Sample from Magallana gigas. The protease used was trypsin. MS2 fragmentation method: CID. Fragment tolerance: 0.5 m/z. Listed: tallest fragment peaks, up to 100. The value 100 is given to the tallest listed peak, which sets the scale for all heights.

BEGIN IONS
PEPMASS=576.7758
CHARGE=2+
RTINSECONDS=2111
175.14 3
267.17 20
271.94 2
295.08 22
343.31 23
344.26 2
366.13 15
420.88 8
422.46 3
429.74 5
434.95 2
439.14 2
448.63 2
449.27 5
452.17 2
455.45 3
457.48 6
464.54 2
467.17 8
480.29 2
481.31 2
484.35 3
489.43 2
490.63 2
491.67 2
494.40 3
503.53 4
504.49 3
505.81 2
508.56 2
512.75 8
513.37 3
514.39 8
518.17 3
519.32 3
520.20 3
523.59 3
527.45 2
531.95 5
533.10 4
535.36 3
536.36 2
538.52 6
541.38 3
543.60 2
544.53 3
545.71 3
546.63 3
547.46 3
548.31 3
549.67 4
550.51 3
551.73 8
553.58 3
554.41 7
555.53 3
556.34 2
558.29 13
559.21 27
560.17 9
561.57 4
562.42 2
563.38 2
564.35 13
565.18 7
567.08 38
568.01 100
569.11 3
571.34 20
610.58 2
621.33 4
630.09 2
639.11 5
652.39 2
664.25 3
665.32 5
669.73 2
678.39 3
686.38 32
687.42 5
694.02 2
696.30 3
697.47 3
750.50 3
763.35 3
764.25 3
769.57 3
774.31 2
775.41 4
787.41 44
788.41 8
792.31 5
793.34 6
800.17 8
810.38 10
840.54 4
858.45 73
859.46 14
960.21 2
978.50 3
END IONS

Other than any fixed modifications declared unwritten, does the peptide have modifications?
None.

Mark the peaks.
175.14 y1 +R, 343.31 y3 +PA, 514.39 y5 +GN, 571.34 y6 +G, 686.38 y7 +D, 787.41 y8 +T, 858.45 y9 +A, 295.08 b2 +FF, 366.13 b3 +A, 467.17 b4 +T, 696.30 b7 +DGG, 810.38 b8 +N, 978.50 b10 +PA, 420.88 y9-H2O(2+), 449.27 b4-H2O, 564.35 b5-H2O, 621.33 b6-H2O, 678.39 b7-H2O, 793.34 b8-NH3, 267.17 a2, 568.01 precursor-H2O(2+), 687.42 y7+i, 788.41 y8+i, 859.46 y9+i

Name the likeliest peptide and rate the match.
1) FFATDGGNPAR: 0.99

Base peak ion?
The identity of the m/z 568.01 peak is precursor-H2O(2+): the whole peptide after loss of water.

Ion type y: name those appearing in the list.
y1, y3, y5, y6, y7, y8 and y9.